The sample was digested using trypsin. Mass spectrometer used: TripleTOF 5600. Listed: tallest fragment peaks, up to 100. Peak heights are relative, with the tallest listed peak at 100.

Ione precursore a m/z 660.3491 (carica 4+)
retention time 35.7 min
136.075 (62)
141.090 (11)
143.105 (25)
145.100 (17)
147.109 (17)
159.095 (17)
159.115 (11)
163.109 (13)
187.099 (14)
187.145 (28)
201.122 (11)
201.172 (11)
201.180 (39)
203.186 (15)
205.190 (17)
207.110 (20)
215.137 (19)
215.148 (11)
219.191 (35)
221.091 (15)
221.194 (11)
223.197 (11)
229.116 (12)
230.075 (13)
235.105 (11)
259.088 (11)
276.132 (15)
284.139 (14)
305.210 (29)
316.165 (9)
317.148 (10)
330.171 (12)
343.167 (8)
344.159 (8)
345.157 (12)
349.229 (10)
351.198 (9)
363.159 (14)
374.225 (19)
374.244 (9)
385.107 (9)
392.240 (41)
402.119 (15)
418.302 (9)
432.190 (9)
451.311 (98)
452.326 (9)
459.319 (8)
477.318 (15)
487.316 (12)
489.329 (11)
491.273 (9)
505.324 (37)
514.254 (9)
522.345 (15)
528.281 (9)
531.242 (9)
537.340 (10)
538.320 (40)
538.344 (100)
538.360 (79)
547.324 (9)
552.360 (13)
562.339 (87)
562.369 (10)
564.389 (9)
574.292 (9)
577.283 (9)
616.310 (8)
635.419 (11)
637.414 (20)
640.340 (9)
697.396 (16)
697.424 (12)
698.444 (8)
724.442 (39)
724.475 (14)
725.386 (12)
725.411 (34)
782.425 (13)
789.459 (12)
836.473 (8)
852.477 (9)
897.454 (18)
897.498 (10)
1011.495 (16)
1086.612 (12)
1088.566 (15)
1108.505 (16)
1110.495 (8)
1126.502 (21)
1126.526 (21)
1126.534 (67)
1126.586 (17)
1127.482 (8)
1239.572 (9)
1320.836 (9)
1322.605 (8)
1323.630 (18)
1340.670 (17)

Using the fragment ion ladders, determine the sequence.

The neutral mass of the precursor (m/z 660.3491, 4+) is 2637.367 Da.

The y ions, taken from the C-terminus, build up from water plus a proton (19.018):
y1 451.311: +432.293 = K(+304.21)
y2 538.344: +87.033 = S
y3 637.414: +99.070 = V
y4 724.442: +87.028 = S
y? 1086.612: +362.170 = an unassigned stretch
From the final y ion to the full peptide (MH+): 1551.76 = an unassigned stretch

b series, reading in from the N-terminus, initial value a proton (1.007):
b1 392.240: +391.233 = S with the terminal +304.21
b2 505.324: +113.084 = L/I
b3 562.339: +57.015 = G
b4 725.411: +163.072 = Y
b5 782.425: +57.014 = G
b6 897.454: +115.029 = D
b7 1011.495: +114.041 = N
b8 1126.534: +115.039 = D
b10 1340.670: +214.136 = a gap that may be L/I + T (this step gives no order)

Between the cleavages of b 1340.670 and y 1086.612, by the precursor mass: 212.10 = an unassigned stretch

Partial sequence: [+304.2054]-SLGYGDND(214.136 Da)(212.10 Da)(362.170 Da)SVSK[+304.2054]. Each L may be isoleucine.

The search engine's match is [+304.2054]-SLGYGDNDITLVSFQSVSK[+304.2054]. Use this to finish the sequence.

- IT: calculated 214.132, observed 214.136
- LV: calculated 212.152, observed 212.10
- SFQ: calculated 362.159, observed 362.170
Peptide mass: 2637.411 Da (calculated).

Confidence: very high
What each peak is: 451.311 y1, 538.344 y2, 637.414 y3, 724.442 y4, 1086.612 y7, 392.240 b1, 505.324 b2, 562.339 b3, 725.411 b4, 782.425 b5, 897.454 b6, 1011.495 b7, 1126.534 b8, 1340.670 b10, 491.273 y6-H2O²⁺, 487.316 b2-H2O, 1108.505 b8-H2O, 1323.630 b10-NH3, 402.119 int(GDND), 136.075 Y immonium, 305.210 cleaved tag